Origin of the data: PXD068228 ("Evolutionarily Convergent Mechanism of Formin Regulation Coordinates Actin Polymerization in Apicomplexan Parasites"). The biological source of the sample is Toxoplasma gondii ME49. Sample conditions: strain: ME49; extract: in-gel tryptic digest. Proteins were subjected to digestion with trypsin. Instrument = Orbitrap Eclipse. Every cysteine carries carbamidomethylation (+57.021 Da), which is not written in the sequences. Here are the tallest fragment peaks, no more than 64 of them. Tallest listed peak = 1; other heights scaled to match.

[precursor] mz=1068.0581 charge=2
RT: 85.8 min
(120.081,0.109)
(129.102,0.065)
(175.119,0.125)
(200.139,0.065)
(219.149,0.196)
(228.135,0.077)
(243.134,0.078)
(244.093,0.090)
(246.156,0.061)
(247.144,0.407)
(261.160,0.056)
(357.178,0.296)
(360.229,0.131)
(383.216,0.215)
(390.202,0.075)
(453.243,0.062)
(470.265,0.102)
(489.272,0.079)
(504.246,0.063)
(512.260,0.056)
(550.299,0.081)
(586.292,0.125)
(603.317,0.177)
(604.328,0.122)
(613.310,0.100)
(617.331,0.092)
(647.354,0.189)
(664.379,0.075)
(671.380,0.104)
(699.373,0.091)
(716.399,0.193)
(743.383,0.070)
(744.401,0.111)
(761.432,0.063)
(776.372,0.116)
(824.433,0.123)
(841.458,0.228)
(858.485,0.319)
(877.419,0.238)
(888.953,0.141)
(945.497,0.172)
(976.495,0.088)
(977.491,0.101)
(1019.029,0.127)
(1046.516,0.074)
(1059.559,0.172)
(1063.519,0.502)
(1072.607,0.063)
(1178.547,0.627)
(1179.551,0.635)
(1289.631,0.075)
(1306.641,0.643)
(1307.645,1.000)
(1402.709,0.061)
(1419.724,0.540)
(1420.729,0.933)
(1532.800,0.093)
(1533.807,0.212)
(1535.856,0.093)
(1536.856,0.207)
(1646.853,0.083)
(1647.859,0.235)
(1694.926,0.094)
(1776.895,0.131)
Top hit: VFLENIIKDSVTYTEHAR (prob. 0.99)
Modifications: none
Monoisotopic mass: 2134.1059 Da
Precursor mass error: -2.0 ppm
Cleavages seen: 16 of 17
Protein's organism: Toxoplasma gondii
Residues whose order the peaks leave open: V1-F2
Marked peaks: 1307.645 [y11 isotope]; 1420.729 [y12 isotope]; 1306.641 [y11]; 1179.551 [y10 isotope]; 1178.547 [y10]; 1419.724 [y12]; 1063.519 [y9]; 247.144 [b2]; 357.178 [int. LEN]; 877.419 [y7]; 383.216 [y3]; 219.149 [a2]; 716.399 [b6]; 603.317 [b5]; 1059.559 [precursor-NH3(2+)]; 360.229 [b3]; 175.119 [y1]; 586.292 [b5-NH3]; 776.372 [y6]; 120.081 [imm(F)]; 671.380 [b12-H2O(2+)]; 470.265 [int. LENI]; 977.491 [y8 isotope]; 613.310 [y5]; 1532.800 [y13]; 699.373 [b6-NH3]; 244.093 [int. EN]; 976.495 [y8]; 1646.853 [y14]; 489.272 [b4]; 243.134 [int. LE]; 228.135 [int. NI]; 390.202 [int. FLE]; 200.139 [int. NI-CO]; 1072.607 [b9]; 504.246 [int. FLEN]; 246.156 [y2]; 1402.709 [y12-NH3]; 512.260 [y4]; 261.160 [int. FL]